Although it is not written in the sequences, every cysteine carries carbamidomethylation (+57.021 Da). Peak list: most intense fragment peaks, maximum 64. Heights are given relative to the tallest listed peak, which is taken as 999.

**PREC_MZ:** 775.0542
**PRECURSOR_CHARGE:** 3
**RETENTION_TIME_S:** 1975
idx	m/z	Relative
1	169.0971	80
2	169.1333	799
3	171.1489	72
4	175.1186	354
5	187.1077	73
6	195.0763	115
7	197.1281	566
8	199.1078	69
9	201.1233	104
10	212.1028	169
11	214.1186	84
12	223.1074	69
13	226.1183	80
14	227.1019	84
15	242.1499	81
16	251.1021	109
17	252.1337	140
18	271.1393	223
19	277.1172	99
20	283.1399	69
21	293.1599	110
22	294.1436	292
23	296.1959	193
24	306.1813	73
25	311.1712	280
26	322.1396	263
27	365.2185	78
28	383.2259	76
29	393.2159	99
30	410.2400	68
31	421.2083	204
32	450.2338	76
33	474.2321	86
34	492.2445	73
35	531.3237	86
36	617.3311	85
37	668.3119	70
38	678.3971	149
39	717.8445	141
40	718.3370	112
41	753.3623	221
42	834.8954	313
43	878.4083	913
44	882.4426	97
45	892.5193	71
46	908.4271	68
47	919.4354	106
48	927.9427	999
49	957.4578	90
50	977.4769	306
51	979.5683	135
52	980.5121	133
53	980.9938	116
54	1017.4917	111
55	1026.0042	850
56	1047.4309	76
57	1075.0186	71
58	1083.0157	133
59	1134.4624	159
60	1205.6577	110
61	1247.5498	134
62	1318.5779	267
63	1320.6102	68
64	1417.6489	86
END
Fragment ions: 175.1186 is y1, 294.1436 is b3-NH3, 311.1712 is b3, 293.1599 is b3-H2O, 393.2159 is b4-NH3, 957.4578 is y16(2+), 214.1186 is b2, 1075.0186 is b19(2+), 410.2400 is b4
Proposed sequence: VNPVVSYAVALSCQCALCRR
Conf.: 45%
Precursor neutral mass: 2322.141 Da

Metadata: The sample comes from Homo sapiens. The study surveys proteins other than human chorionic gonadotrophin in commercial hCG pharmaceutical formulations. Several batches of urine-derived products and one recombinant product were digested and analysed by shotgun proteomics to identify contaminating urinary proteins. Formulations dissolved in 50 mM TEAB, reduced with DTT, alkylated with iodoacetamide, trypsin-digested overnight; LC-MS/MS on a Q Exactive. Proteolytic enzyme: trypsin. Tandem mass spectra were obtained on Q Exactive by means of HCD fragmentation.